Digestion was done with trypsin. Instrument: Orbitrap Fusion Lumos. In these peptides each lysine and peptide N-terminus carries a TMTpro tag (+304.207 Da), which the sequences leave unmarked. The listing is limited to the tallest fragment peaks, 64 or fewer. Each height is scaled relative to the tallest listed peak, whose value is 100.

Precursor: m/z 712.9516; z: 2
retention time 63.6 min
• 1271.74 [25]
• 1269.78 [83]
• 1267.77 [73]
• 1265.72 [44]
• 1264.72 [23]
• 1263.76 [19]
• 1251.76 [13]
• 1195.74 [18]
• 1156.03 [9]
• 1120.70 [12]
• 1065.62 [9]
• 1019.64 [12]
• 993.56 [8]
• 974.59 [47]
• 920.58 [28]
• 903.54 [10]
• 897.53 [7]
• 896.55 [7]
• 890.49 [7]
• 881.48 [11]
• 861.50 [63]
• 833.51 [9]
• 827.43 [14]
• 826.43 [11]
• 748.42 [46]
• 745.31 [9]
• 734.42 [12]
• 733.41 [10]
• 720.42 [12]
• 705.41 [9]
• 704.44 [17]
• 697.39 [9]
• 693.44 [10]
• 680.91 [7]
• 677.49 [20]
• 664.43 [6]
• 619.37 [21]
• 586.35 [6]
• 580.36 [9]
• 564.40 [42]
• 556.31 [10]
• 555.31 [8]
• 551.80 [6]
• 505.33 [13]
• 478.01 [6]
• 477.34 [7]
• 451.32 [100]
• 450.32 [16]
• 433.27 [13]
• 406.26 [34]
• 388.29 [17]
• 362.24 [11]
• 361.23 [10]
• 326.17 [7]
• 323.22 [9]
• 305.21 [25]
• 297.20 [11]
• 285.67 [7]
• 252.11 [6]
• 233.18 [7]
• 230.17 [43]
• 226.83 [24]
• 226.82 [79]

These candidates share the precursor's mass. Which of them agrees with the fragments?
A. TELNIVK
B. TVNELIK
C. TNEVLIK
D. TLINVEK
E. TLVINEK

B; TVNELIK. b and y ions matched in the spectrum: 4 for A, 11 for B, 8 for C, 5 for D and 5 for E.

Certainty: 0.99
What each peak is: y1 (451.32), y2 (564.40), y3 (677.49), y5 (920.58), y6 (1019.64), b1 (406.26), b2 (505.33), b3 (619.37), b4 (748.42), b5 (861.50), b6 (974.59), y5-NH3 (903.54), a2 (477.34), a4 (720.42), a5 (833.51), prec-NH3^2 (704.44), cleaved tag (305.21)